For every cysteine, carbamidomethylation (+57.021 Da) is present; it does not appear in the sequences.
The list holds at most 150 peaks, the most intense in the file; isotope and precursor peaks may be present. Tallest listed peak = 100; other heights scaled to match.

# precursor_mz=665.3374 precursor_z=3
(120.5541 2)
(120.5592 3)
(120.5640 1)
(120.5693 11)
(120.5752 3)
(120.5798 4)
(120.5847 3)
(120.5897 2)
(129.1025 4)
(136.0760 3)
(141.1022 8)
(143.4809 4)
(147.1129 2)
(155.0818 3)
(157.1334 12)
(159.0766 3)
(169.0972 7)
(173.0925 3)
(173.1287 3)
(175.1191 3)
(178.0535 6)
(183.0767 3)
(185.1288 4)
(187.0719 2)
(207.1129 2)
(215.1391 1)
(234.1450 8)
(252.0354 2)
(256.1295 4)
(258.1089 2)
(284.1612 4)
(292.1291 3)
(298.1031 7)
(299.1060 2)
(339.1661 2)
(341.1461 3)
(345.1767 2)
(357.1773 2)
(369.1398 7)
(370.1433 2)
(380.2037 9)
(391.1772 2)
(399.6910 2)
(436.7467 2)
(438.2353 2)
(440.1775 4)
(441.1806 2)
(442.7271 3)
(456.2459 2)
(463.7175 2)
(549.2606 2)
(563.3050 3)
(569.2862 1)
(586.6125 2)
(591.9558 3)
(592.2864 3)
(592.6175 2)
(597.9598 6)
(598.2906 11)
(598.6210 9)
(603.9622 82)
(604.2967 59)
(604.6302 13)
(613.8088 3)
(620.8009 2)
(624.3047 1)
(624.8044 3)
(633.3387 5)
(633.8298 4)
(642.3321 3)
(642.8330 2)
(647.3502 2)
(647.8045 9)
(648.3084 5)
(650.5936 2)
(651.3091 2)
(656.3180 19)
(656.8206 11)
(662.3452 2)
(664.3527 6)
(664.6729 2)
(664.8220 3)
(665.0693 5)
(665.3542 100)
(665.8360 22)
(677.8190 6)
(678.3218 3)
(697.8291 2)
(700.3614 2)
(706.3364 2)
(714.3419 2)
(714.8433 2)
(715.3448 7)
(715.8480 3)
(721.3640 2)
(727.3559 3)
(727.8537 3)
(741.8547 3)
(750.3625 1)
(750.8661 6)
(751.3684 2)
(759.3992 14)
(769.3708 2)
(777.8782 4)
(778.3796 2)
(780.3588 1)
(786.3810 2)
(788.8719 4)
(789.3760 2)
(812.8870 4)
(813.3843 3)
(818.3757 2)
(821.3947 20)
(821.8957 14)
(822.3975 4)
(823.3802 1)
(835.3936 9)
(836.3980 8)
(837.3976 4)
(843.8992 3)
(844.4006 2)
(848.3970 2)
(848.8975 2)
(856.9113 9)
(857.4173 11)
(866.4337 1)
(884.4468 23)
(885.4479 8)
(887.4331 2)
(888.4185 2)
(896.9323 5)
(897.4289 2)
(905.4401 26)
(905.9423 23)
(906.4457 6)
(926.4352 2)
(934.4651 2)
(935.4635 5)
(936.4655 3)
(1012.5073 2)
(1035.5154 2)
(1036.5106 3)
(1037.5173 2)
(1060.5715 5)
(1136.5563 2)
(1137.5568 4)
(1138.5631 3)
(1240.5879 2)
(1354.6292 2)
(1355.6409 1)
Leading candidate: ALPASTVNNNQPSHSIESK
Confidence in the match: very strong
Calculated monoisotopic mass: 1992.9865 Da | Error: +1.9 ppm | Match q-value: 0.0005 | Precursor neutral mass: 1992.990 Da | Order taken from the database: A1-L2, P12-S13, S15-E17
Fragment assignments: 147.1129 is y1, 234.1450 is y2, 563.3050 is y5, 700.3614 is y6, 884.4468 is y8, 442.7271 is y8++, 1012.5073 is y9, 1240.5879 is y11, 620.8009 is y11++, 1354.6292 is y12, 677.8190 is y12++, 727.3559 is y13++, 777.8782 is y14++, 821.3947 is y15++, 856.9113 is y16++, 905.4401 is y17++, 603.9622 is y17+++, 185.1288 is b2, 129.1025 is y1-H2O, 345.1767 is y3-H2O, 173.0925 is y3-H2O++, 866.4337 is y8-H2O, 812.8870 is y15-NH3++, 848.3970 is y16-NH3++, 896.9323 is y17-NH3++, 750.8661 is b15-H2O++, 157.1334 is a2, 256.1295 is PAS internal, 357.1773 is PAST internal, 456.2459 is PASTV internal, 651.3091 is PSHSIE internal, 604.2967 is y17+++ isotope, 604.6302 is y17+++ 2nd isotope, 678.3218 is y12++ isotope, 727.8537 is y13++ isotope, 751.3684 is b15-H2O++ isotope, 778.3796 is y14++ isotope, 813.3843 is y15-NH3++ isotope, 821.8957 is y15++ isotope, 822.3975 is y15++ 2nd isotope, 848.8975 is y16-NH3++ isotope, 857.4173 is y16++ isotope, 885.4479 is y8 isotope, 897.4289 is y17-NH3++ isotope, 905.9423 is y17++ isotope, 906.4457 is y17++ 2nd isotope, 1355.6409 is y12 isotope

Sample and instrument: Proteins were subjected to digestion with trypsin. Spectra were acquired on Orbitrap Ascend.